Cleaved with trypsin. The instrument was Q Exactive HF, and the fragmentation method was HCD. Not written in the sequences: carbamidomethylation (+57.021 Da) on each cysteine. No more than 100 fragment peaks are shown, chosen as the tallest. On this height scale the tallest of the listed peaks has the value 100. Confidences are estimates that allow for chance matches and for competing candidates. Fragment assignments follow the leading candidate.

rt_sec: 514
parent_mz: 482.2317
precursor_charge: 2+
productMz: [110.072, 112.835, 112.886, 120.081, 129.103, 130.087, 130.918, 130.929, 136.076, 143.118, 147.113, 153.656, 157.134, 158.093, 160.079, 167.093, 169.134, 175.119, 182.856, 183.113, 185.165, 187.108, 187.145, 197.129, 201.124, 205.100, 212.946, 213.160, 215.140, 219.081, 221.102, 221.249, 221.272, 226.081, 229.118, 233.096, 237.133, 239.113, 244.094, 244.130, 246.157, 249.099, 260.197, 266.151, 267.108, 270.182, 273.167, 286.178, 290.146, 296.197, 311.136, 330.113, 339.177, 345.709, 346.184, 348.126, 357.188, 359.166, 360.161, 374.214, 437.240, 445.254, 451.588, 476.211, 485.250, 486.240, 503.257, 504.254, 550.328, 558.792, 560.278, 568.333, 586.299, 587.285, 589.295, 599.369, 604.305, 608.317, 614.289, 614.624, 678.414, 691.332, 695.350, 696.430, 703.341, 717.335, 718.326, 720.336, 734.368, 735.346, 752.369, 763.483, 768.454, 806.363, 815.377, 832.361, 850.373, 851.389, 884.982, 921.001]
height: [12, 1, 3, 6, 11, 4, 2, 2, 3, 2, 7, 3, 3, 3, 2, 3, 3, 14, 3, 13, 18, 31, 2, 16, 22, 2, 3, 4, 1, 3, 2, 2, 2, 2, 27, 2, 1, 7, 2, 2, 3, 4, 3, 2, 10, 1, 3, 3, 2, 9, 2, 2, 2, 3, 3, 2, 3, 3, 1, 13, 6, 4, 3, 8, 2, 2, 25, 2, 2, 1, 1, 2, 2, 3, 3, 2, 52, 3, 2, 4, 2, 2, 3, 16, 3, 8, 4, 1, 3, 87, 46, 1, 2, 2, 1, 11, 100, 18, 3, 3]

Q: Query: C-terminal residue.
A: Arginine [R].

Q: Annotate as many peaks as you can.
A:
  175.119 y1 +R
  246.157 y2 +A
  374.214 y3 +Q
  503.257 y4 +E
  604.305 y5 +T
  735.346 y6 +M
  850.373 y7 +D
  229.118 b2 +ID
  360.161 b3 +M
  158.093 y1-NH3
  357.188 y3-NH3
  485.250 y4-H2O
  586.299 y5-H2O
  717.335 y6-H2O
  718.326 y6-NH3
  832.361 y7-H2O
  201.124 a2
  205.100 int. MT-CO
  233.096 int. MT

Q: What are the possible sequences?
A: IDMTEQAR (almost certain, 99%)

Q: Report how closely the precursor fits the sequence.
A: The m/z calculates to 482.2318, so the error is -0.3 ppm.

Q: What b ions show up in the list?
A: b2 and b3.